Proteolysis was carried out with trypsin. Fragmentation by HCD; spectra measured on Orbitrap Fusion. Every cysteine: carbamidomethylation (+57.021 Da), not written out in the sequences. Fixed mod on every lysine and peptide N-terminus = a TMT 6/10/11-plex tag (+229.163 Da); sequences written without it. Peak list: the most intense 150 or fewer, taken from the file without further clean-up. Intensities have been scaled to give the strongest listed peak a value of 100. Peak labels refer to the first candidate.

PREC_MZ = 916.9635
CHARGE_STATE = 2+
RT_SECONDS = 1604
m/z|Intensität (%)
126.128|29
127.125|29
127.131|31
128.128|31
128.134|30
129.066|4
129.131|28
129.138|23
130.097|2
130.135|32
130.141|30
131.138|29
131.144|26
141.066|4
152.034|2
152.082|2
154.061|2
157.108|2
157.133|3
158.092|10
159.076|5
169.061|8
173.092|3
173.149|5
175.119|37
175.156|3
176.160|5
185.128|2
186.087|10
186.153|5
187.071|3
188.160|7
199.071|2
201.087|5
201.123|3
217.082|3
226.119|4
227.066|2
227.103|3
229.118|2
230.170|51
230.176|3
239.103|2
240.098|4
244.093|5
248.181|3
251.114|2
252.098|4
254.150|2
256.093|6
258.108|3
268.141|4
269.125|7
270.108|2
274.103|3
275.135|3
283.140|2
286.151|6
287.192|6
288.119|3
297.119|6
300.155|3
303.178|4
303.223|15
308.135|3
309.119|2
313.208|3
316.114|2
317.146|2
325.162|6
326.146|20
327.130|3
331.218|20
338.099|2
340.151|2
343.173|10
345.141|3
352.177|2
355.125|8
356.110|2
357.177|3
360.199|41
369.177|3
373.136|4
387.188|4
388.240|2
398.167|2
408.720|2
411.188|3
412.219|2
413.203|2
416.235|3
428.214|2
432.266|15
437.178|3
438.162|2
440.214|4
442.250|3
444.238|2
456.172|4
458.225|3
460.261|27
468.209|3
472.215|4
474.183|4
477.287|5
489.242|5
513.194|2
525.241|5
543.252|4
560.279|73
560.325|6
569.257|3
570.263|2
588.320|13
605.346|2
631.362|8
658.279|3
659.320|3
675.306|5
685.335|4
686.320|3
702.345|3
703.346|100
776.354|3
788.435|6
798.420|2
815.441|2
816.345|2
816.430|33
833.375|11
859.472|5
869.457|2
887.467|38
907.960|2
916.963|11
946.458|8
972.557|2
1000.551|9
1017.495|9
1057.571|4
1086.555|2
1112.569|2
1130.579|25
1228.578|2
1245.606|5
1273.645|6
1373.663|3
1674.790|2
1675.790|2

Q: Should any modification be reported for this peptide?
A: Modifications to report: none.

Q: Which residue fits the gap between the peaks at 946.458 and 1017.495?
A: The gap amounts to 71.037; the matching residue is alanine (A) at residue mass 71.037.

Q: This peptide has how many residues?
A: Number of residues: 15.

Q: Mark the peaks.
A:
y1	175.119
y2	303.178
y3	360.199
y4	489.242
y5	560.279
y6	675.306
y7	776.354
y8	833.375
y9	946.458
y10	1017.495
y11	1130.579
y12	1245.606
y13	1373.663
b1	331.218
b2	460.261
b3	588.320
b4	703.346
b5	816.430
b6	887.467
b7	1000.551
b8	1057.571
b10	1273.645
y1-H2O	157.108
y1-NH3	158.092
y2-NH3	286.151
y3-NH3	343.173
y4-NH3	472.215
y5-NH3	543.252
y6-NH3	658.279
y8-NH3	816.345
y11-H2O	1112.569
y12-NH3	1228.578
b2-H2O	442.250
b4-H2O	685.335
b4-NH3	686.320
b5-H2O	798.420
b6-H2O	869.457
a1	303.223
a2	432.266
a3	560.325
a5	788.435
a6	859.472
a7	972.557
p-H2O++	907.960
p++	916.963
int GT-H2O	141.066
int LA-CO	157.133
int GT	159.076
int AE-CO	173.092
int LA	185.128
int GQ	186.087
int DA	187.071
int TD-H2O	199.071
int AE	201.087
int DL-CO	201.123
int TD	217.082
int DL	229.118
int EQ-H2O	240.098
int QD	244.093
int GTD-H2O	256.093
int EQ	258.108
int TDA-H2O	270.108
int GTD	274.103
int TDA	288.119
int DLA	300.155
int DAE	316.114
int GTDA	345.141
int EQD-H2O	355.125
int QDL	357.177
int EQD	373.136
int LGTD	387.188
int QDLA	428.214
intact tag	230.170
tag reporter	126.128
tag reporter	127.125
tag reporter	127.131
tag reporter	128.128
tag reporter	128.134
tag reporter	129.131
tag reporter	129.138
tag reporter	130.135
tag reporter	130.141
tag reporter	131.138
tag reporter	131.144

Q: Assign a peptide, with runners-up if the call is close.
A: TEQDLALGTDAEGQR, 99%

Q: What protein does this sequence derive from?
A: Syntaxin binding protein 3 (Stxbp3, Q99PV2), residues 368 to 382.